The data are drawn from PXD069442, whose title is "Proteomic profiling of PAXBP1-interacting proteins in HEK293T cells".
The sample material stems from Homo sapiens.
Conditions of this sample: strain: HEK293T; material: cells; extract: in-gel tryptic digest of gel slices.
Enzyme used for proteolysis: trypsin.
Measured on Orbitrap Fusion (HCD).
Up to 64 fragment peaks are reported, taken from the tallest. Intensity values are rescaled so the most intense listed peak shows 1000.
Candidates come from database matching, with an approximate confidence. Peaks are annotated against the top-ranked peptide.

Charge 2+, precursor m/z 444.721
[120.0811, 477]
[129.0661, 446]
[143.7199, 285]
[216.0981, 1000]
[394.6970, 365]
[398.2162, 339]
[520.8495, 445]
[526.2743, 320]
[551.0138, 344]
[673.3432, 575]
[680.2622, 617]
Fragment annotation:
m/z 398.2162: y3
m/z 526.2743: y4
m/z 673.3432: y5
m/z 216.0981: b2
m/z 120.0811: Imm-F
Likeliest peptide: TNFQNHK
Estimated probability: 95%
Other contenders: none
Elemental formula: C38H57N13O12
Calculated monoisotopic mass: 887.4250 Da
Explained intensity: 52%
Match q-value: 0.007
Protein match: Rho-associated protein kinase 1 (ROCK1, Q13464)
Position in protein: 1221-1227
Species: Homo sapiens
Precursor neutral mass: 887.427 Da
Residues whose order the peaks leave open: T1-N2, N5-K7